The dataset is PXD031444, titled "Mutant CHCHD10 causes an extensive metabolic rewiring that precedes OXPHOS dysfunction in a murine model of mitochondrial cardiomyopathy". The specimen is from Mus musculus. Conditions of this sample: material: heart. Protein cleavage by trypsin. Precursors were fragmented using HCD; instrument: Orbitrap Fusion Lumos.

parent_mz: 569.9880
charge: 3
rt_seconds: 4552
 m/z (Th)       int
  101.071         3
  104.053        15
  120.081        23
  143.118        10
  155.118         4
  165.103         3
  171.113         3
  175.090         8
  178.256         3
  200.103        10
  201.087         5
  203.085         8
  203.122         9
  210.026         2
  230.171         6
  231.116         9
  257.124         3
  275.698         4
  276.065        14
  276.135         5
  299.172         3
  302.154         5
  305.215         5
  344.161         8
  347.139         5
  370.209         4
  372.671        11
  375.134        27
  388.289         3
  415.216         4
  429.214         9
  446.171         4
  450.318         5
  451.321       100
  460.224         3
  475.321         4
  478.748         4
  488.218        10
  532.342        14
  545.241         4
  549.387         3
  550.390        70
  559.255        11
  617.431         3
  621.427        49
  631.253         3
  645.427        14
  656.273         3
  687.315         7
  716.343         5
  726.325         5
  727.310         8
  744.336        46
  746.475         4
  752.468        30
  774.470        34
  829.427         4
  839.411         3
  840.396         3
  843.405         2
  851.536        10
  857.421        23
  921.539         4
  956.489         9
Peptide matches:
1. C(cam)DVIAQGIVMAVK(tmtpro) (firm)
Precursor mass error: +2.2 ppm | Intensity explained: 78% | Backbone bonds with an ion: 12 of 12 | From protein: Succinate--CoA ligase [ADP-forming] subunit beta, mitochondrial (Sucla2, Q9Z2I9) | Measured neutral mass: 1706.942 Da | Order not shown by the fragments: none
Annotation:
y_1+	451.321
y_2+	550.390
y_2++	275.698
y_3+	621.427
y_4+	752.468
y_5+	851.536
y_12++	774.470
b_2+	276.065
b_3+	375.134
b_4+	488.218
b_5+	559.255
b_6+	687.315
b_7+	744.336
b_8+	857.421
b_9+	956.489
b_7-H2O+	726.325
b_7-NH3+	727.310
b_8-H2O+	839.411
b_8-NH3+	840.396
a_3+	347.139
a_4+	460.224
a_7+	716.343
a_8+	829.427
internal GI-CO	143.118
internal GI	171.113
internal MA-CO	175.090
internal AQ	200.103
internal MA	203.085
internal VM-CO	203.122
internal VM	231.116
internal AQG	257.124
internal QGI	299.172
internal VMA	302.154
internal IAQG	370.209
immonium Q	101.071
immonium M	104.053
intact tag	305.215